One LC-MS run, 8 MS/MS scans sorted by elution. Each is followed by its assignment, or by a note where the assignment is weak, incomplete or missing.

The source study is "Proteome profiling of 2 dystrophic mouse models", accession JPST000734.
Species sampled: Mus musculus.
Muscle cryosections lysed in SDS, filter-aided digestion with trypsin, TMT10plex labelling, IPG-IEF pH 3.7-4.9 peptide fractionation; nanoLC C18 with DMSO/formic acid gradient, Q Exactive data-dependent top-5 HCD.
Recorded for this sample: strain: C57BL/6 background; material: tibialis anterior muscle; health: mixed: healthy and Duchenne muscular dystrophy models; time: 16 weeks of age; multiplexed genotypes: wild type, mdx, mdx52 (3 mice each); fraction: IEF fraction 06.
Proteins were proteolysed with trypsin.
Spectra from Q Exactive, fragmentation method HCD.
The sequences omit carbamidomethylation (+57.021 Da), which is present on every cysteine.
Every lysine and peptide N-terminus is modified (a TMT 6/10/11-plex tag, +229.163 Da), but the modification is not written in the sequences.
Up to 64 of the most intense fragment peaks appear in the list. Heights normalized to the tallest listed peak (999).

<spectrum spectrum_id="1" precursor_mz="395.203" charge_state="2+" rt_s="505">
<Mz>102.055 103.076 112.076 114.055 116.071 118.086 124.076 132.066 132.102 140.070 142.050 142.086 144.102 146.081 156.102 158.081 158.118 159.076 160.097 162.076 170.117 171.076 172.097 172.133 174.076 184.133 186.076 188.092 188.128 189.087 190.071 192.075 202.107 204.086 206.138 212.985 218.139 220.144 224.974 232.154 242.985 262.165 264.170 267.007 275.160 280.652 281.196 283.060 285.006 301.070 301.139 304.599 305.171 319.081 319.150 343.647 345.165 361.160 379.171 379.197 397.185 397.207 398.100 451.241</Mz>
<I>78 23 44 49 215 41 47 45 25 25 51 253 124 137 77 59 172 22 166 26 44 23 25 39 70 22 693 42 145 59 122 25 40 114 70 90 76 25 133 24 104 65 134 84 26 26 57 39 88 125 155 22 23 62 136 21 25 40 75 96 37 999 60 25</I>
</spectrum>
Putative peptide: unassigned

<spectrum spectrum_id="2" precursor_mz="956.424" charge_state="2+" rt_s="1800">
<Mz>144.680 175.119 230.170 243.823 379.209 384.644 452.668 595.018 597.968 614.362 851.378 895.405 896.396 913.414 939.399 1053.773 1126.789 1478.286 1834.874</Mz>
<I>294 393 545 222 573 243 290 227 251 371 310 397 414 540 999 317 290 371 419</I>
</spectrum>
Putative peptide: unknown

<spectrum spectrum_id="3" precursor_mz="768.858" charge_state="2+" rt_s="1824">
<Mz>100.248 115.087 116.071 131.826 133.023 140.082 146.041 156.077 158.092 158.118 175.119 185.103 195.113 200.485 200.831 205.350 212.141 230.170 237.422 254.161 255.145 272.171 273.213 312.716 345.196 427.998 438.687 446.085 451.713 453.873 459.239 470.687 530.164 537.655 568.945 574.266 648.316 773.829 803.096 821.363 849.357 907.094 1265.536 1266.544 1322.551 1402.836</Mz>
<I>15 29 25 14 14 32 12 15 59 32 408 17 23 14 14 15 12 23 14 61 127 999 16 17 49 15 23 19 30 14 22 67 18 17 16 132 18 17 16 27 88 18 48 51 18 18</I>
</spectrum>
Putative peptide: none found

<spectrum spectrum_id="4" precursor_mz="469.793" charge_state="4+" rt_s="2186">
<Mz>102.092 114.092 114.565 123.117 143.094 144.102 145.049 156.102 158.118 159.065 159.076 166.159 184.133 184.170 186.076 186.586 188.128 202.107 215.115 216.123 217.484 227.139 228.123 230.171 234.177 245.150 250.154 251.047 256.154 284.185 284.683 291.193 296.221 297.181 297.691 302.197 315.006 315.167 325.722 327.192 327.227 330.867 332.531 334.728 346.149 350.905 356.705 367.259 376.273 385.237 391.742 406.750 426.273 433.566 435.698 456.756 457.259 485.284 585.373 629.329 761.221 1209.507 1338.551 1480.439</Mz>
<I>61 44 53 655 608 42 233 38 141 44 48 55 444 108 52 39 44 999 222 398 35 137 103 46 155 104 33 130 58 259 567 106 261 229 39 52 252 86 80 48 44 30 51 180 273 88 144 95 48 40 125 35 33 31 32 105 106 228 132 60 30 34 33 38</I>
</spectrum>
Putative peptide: unknown

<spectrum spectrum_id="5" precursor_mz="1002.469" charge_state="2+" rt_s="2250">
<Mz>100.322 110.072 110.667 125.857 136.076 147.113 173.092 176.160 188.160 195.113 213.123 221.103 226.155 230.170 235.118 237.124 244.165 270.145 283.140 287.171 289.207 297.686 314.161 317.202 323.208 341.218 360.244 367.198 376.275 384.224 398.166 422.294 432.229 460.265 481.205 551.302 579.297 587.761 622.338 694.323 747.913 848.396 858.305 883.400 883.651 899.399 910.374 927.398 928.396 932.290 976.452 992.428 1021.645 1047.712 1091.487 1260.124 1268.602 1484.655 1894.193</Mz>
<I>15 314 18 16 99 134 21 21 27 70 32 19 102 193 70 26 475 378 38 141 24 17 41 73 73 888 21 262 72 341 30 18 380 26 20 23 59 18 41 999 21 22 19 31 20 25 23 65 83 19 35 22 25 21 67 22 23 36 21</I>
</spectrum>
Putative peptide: unidentified

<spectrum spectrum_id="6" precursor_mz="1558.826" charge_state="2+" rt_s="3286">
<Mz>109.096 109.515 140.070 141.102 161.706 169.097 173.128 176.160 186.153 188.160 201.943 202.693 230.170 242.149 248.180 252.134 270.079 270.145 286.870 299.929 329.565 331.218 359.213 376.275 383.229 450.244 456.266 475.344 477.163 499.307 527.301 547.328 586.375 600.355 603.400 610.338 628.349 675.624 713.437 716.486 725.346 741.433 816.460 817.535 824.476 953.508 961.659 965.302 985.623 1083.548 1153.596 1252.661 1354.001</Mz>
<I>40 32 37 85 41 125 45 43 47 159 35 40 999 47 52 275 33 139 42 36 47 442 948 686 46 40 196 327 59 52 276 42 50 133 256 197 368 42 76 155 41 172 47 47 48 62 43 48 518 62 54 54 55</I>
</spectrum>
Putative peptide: EPATIM[Oxidation]EEAVSIDVTQGDPATLQVK
Conf.: probable
Next best: n/a
Source protein: Titin (Ttn, A2ASS6)
Identified fragments: 376.28 is y1, 475.34 is y2, 603.40 is y3, 716.49 is y4, 817.54 is y5, 985.62 is y7, 359.21 is b1, 456.27 is b2, 527.30 is b3, 628.35 is b4, 741.43 is b5, 586.38 is y3-NH3, 610.34 is b4-H2O, 824.48 is b6-CH4SO, 953.51 is b7-CH4SO, 1153.60 is b9-CH4SO, 1252.66 is b10-CH4SO, 331.22 is a1, 499.31 is a3, 600.36 is a4, 713.44 is a5, 141.10 is internal PA-CO, 169.10 is internal PA, 242.15 is internal LQ, 252.13 is internal PAT-H2O, 270.15 is internal PAT, 383.23 is internal PATI, 477.16 is internal M[Oxidation]EEA, 230.17 is whole tag

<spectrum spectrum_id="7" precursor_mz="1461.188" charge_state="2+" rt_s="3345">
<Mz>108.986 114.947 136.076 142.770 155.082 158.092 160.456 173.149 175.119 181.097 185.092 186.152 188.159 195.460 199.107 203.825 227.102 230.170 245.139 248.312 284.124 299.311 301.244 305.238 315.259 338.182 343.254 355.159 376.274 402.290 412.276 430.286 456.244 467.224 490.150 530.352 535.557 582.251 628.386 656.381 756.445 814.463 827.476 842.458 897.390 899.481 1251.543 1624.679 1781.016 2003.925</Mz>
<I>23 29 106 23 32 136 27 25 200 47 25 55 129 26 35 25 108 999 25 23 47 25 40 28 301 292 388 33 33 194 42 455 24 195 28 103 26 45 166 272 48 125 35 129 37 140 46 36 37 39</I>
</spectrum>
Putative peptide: LSPEWGPTEAPEFPGEAVSEDEYR
Conf.: probable
Next best: n/a
Source protein: Obscurin (Obscn, A2AAJ9)
Identified fragments: 175.12 is y1, 338.18 is y2, 467.22 is y3, 582.25 is y4, 897.39 is y7, 1251.54 is y11, 343.25 is b1, 430.29 is b2, 656.38 is b4, 842.46 is b5, 899.48 is b6, 158.09 is y1-NH3, 412.28 is b2-H2O, 315.26 is a1, 402.29 is a2, 628.39 is a4, 814.46 is a5, 155.08 is internal GP, 181.10 is internal PT-H2O, 185.09 is internal SP, 199.11 is internal PT, 227.10 is internal PE, 284.12 is internal PGE, 355.16 is internal PGEA, 136.08 is imm Y, 230.17 is whole tag

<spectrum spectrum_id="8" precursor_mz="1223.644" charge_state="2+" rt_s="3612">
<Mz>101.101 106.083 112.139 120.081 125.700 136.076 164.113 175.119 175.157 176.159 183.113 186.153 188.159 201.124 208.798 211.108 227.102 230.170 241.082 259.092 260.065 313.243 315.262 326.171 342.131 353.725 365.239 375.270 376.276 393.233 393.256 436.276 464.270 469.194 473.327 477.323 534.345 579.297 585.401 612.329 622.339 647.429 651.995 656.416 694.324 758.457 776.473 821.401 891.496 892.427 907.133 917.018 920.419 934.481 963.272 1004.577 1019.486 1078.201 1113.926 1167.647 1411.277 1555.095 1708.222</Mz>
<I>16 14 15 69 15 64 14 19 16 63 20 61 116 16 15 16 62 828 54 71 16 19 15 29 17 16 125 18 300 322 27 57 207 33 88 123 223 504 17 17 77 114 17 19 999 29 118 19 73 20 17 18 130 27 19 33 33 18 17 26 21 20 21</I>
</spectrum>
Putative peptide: YADDPEVLFYLDELGTK
Conf.: confident
Next best: n/a
Source protein: Collagen alpha-6(VI) chain (Col6a6, Q8C6K9)
Identified fragments: 376.28 is y1, 477.32 is y2, 534.35 is y3, 647.43 is y4, 776.47 is y5, 891.50 is y6, 1004.58 is y7, 1167.65 is y8, 393.23 is b1, 464.27 is b2, 579.30 is b3, 694.32 is b4, 920.42 is b6, 1019.49 is b7, 758.46 is y5-H2O, 365.24 is a1, 436.28 is a2, 892.43 is a6, 227.10 is internal PE, 326.17 is internal PEV, 342.13 is internal DPE, 120.08 is imm F, 136.08 is imm Y, 230.17 is whole tag